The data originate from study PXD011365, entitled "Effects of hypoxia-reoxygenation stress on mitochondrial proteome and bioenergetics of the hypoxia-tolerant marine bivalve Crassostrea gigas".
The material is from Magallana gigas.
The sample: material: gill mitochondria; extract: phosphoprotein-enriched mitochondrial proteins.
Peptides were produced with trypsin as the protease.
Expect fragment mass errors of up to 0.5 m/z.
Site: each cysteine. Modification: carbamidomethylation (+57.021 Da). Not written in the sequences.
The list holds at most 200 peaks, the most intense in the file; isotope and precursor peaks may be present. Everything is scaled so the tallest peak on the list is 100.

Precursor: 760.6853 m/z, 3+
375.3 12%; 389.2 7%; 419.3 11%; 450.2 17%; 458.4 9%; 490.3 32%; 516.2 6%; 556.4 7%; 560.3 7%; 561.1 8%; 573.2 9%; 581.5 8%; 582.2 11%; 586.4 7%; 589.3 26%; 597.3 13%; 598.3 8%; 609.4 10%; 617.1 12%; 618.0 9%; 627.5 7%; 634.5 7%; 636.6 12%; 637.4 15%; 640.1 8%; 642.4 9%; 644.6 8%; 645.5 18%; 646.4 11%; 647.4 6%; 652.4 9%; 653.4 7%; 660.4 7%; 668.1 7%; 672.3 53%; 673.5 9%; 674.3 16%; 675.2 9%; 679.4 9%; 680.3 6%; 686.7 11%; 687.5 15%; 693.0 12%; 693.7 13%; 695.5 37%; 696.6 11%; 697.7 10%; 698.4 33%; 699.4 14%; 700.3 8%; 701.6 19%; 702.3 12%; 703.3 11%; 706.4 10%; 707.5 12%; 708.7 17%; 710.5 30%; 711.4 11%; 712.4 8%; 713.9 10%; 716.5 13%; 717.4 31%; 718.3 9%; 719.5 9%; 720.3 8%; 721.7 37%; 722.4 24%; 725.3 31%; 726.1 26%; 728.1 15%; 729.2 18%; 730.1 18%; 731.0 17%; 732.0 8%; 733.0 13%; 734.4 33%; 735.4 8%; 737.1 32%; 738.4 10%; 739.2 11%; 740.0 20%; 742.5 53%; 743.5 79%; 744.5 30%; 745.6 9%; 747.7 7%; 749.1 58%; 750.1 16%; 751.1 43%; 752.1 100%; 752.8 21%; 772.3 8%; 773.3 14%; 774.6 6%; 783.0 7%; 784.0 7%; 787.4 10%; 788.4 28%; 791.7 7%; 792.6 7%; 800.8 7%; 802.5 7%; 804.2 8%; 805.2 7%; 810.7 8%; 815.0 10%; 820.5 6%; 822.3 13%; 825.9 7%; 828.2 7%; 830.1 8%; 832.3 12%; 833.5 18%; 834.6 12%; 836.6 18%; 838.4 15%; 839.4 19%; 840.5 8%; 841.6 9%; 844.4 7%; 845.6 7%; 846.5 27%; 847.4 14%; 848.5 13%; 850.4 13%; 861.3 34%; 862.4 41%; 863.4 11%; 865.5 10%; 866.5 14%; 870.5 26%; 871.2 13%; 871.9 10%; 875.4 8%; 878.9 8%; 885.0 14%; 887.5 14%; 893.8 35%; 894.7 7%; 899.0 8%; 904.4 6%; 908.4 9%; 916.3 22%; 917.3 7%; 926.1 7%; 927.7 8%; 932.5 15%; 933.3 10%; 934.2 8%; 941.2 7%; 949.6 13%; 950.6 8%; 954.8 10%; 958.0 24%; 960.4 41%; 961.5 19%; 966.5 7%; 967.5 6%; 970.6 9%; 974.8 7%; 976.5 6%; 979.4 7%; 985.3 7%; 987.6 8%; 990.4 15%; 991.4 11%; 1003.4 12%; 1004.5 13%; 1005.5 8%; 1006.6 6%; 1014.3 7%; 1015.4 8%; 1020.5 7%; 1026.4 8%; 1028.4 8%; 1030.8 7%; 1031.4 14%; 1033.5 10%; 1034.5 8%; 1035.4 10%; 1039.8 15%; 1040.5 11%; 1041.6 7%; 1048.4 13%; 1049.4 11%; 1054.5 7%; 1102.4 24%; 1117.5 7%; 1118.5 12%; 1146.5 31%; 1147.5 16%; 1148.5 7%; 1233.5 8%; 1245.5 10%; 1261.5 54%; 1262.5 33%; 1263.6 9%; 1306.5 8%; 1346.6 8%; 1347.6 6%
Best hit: SDYENKTPLNQEYTFSSTR
Confidence in the match: 99%
Molecular formula: C98H146N26O37
Precursor mass error: -0.1 ppm
Cleavages seen: 12 of 18
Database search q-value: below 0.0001
Precursor neutral mass: 2279.034 Da
Order taken from the database: S1-Y3, P8-L9, S16-R19
Assigned peaks: 450.2 -> y4 | 597.3 -> y5 | 698.4 -> y6 | 699.4 -> y6 isotope | 710.5 -> b12^2 | 721.7 -> y12^2 | 737.1 -> b6 | 772.3 -> y13^2 | 836.6 -> y14^2 | 838.4 -> b7 | 861.3 -> y7 | 893.8 -> y15^2 | 958.0 -> y16^2 | 990.4 -> y8 | 991.4 -> y8 isotope | 1048.4 -> b9 | 1049.4 -> b9 isotope | 1118.5 -> y9